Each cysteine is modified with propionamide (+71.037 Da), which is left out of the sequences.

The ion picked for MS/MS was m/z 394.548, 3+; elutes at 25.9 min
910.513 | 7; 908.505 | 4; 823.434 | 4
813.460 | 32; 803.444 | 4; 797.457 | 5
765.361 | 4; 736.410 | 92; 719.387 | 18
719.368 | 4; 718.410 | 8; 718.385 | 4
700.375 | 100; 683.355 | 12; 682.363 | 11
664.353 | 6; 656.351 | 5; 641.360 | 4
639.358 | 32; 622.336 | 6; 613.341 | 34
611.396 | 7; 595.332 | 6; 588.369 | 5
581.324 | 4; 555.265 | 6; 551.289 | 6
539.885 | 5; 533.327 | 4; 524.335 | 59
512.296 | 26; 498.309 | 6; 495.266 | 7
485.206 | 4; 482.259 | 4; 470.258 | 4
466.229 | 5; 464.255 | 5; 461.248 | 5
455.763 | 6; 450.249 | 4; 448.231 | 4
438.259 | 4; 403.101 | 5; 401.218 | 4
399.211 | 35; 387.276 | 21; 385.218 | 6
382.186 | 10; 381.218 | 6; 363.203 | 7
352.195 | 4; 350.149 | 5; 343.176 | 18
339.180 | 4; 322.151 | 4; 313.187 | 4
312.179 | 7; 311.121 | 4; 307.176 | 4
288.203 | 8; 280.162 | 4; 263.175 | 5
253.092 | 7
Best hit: SPSPISTLSHR [0.99]
Formula: C50H84N16O17
Explained intensity: 41%
Bonds covered: 7 of 10
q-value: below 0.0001
Source protein: Metabotropic glutamate receptor 5 (GRM5, P41594)
Taxon: Homo sapiens
Neutral mass: 1180.622 Da
Peaks accounted for: 312.179 y2, 399.211 y3, 512.296 y4, 613.341 y5, 307.176 y5 2+, 700.375 y6, 813.460 y7, 910.513 y8, 455.763 y8 2+, 482.259 b5, 382.186 y3-NH3, 495.266 y4-NH3, 595.332 y5-H2O, 682.363 y6-H2O, 683.355 y6-NH3, 464.255 b5-H2O, 551.289 b6-H2O

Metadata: The material is from Homo sapiens. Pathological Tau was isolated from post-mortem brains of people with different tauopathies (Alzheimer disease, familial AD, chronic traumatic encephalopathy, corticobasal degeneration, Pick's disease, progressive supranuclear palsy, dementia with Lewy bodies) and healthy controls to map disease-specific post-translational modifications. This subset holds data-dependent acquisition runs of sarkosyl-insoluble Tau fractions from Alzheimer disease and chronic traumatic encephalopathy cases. Experimental condition: material: cerebral cortex; clinical group: chronic traumatic encephalopathy; extract: sarkosyl-insoluble fraction. Proteins were proteolysed with trypsin. The instrument used was timsTOF Pro.